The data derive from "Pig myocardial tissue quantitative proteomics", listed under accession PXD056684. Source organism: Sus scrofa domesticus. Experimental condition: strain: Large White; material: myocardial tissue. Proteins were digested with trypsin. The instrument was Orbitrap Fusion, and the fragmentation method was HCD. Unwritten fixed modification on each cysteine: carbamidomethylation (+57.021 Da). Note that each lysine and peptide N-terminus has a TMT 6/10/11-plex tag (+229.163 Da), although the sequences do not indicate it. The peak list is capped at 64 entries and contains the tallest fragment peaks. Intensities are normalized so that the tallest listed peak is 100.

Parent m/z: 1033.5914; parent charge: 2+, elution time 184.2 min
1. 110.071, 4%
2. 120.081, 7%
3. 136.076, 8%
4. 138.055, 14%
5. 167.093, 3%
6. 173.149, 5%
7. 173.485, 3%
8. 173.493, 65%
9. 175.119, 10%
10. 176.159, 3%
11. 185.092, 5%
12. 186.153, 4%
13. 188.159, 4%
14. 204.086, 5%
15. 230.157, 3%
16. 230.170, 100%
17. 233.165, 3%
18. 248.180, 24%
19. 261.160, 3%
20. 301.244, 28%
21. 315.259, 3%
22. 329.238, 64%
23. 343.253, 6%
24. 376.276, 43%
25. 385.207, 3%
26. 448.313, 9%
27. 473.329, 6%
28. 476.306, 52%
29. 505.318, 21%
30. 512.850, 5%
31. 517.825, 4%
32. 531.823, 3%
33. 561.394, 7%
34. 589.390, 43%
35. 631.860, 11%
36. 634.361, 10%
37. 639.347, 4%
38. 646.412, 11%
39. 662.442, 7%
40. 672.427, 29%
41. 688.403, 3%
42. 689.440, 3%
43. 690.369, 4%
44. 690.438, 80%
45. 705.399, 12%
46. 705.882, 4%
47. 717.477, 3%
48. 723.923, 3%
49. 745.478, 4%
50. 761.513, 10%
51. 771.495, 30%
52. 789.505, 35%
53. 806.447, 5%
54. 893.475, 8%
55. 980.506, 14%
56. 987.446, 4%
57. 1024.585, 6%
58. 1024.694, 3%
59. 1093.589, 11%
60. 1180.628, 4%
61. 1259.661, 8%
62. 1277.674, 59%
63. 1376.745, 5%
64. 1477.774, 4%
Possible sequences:
  VFLTVPSLSSTAEEK	0.99
Calculated monoisotopic mass: 2065.1713 Da; Precursor mass error: -1.5 ppm; Explained intensity: 75%; Backbone bonds with an ion: 14 of 14; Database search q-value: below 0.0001
Explained peaks: {"230.170": "whole tag", "690.438": "b4", "329.238": "b1", "1277.674": "y10", "476.306": "b2", "589.390": "b3", "376.276": "y1", "789.505": "b5", "771.495": "b5-H2O", "672.427": "b4-H2O", "301.244": "a1", "505.318": "y2", "980.506": "y7", "705.399": "y4", "1093.589": "y8", "634.361": "y3", "761.513": "a5", "448.313": "a2", "893.475": "y6", "1259.661": "y10-H2O", "561.394": "a3", "662.442": "a4", "120.081": "immonium F", "1024.585": "p-H2O²⁺", "806.447": "y5", "1376.745": "y11", "185.092": "internal PS", "1180.628": "y9", "639.347": "y10²⁺", "385.207": "internal TVPS", "233.165": "internal FL-CO", "261.160": "internal FL"}